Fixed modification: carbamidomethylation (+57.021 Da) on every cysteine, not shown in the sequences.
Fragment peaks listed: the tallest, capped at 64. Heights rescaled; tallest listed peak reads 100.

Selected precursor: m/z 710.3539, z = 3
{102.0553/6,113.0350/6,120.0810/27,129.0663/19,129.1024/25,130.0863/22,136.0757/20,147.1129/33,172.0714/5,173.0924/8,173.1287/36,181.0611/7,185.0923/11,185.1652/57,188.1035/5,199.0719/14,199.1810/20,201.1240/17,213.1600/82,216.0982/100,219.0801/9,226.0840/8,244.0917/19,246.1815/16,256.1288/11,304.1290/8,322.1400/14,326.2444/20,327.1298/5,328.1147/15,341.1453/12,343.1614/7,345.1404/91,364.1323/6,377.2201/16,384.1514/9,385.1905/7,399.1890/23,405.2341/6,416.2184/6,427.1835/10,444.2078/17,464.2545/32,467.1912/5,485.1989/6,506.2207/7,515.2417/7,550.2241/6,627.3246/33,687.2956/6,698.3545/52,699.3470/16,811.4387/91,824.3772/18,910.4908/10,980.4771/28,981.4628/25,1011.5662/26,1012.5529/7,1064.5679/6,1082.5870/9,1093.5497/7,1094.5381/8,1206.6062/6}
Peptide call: TNEVAGDGTTTATVLAYSMVK 0.99
PTMs: none
Chemical formula: C90H149N23O34S
Calculated mass: 2128.0358 Da
Mass error: +1.9 ppm
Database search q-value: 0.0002
From protein: Chaperonin GroEL (groEL, S5ZQ70)
Location: 80-100
Observed mass: 2128.040 Da
Order not shown by the fragments: T1-N2, G6-D7, G8-T11, A12-V14, A16-Y17
Peak assignments:
ion	m/z
immonium E	102.0553
int AG	129.0663
y1-H2O	129.1024
y1-NH3	130.0863
immonium Y	136.0757
y1	147.1129
int TA	173.0924
int TV-CO	173.1287
int VL-CO	185.1652
a2	188.1035
b2-NH3	199.0719
int TV	201.1240
int VL	213.1600
b2	216.0982
int SM	219.0801
int NE-H2O	226.0840
int NE	244.0917
y2	246.1815
int AYS-H2O	304.1290
int AYS	322.1400
b3-H2O	327.1298
b3-NH3	328.1147
int NEV	343.1614
b3	345.1404
y3	377.2201
b4-NH3	427.1835
b4	444.2078
y4	464.2545
b5	515.2417
b7	687.2956
y6	698.3545
y7	811.4387
y10	1082.5870

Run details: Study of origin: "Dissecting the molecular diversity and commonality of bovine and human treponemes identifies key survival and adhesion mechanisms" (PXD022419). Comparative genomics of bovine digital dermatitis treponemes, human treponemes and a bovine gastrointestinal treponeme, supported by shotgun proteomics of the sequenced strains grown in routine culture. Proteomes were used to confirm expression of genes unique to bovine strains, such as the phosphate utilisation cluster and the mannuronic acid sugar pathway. Recorded for this sample: organism: Treponema pedis; material: cell pellet. Proteolytic enzyme: trypsin. The peptides were measured on Q Exactive.